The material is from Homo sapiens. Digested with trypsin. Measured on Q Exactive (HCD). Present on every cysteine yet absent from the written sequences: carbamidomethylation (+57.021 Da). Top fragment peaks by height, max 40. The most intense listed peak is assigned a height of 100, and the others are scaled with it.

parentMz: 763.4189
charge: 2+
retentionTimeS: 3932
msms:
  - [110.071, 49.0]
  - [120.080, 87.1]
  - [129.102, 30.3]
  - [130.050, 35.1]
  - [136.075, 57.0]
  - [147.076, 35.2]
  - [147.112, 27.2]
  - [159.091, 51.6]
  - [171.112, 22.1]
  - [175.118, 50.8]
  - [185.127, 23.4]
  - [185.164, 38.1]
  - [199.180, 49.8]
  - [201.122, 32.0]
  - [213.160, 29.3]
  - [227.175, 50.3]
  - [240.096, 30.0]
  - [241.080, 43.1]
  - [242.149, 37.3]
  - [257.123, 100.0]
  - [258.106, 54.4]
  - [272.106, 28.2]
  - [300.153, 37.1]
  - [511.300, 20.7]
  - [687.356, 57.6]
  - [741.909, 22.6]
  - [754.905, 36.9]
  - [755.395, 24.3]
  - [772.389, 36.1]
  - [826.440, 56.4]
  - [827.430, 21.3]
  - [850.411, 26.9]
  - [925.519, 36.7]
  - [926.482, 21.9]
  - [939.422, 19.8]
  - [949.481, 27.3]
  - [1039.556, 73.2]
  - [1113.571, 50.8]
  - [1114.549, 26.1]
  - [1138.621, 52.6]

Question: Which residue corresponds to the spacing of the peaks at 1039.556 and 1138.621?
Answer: Measured gap 99.065 versus residue mass 99.068: a match to valine (V).

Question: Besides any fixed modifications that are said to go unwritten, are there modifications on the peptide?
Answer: No, there is none to report.

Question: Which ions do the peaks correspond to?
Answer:
110.071 imm. H
120.080 imm. F
130.050 y1-NH3
147.076 y1
257.123 y2-H2O
258.106 y2-NH3
511.300 b4
754.905 prec-NH3^2
826.440 b7
925.519 b8
1039.556 b9
1138.621 b10

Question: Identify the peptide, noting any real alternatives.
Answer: IFIHSLDVNVIQQ (confident, 99%)

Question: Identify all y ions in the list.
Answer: y1.

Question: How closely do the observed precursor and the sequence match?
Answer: Against the calculated m/z of 763.4223, the error is -4.4 ppm.

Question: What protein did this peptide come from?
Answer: BPI fold-containing family A member 2 (BPIFA2, Q96DR5), residues 222 to 234.

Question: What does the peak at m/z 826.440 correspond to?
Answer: You are looking at b7 at m/z 826.440, which corresponds to the first 7 residues (IFIHSLD), charge 1+.